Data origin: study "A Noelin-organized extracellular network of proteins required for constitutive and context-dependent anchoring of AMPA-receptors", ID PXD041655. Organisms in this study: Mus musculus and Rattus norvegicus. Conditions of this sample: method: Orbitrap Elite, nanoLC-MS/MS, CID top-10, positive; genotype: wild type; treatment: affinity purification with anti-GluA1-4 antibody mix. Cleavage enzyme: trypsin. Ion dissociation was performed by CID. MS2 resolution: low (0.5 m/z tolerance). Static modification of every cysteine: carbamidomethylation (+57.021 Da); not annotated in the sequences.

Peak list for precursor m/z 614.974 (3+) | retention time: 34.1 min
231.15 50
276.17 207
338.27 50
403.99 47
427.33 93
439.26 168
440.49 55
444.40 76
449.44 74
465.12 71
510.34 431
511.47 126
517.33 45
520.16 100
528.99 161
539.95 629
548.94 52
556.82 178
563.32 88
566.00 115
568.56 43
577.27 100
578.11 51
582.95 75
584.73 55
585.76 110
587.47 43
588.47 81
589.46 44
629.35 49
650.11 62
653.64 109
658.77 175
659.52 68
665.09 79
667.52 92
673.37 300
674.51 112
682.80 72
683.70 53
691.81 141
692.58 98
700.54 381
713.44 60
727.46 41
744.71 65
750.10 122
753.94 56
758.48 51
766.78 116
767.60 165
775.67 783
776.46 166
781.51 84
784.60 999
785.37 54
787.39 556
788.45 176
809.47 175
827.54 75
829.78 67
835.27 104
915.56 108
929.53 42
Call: FKPAPATNTQNYATYR (firm)
Modifications: none
Elemental formula: C83H123N23O25
Theoretical neutral mass: 1841.9060 Da
Bonds covered: 11 of 15
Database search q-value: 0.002
Neutral mass: 1841.900 Da
Specificity: one end was not made by the enzyme
Residues whose order the peaks leave open: F1-K2, P3-A4, P5-T7
Fragment ions: 276.17 [b2] | 338.27 [y2] | 427.33 [b4-17] | 439.26 [y3] | 444.40 [b4] | 510.34 [y4] | 511.47 [y4 M+1] | 528.99 [b10^2] | 556.82 [y9-18^2] | 566.00 [y9^2 or y15^3] | 585.76 [b11^2] | 667.52 [b12^2] | 673.37 [y5] | 674.51 [y5 M+1] | 700.54 [y12^2] | 713.44 [b7] | 784.60 [y14^2] | 787.39 [y6] | 788.45 [y6 M+1] | 809.47 [b8-18] | 827.54 [b8] | 835.27 [b15^2] | 915.56 [y7]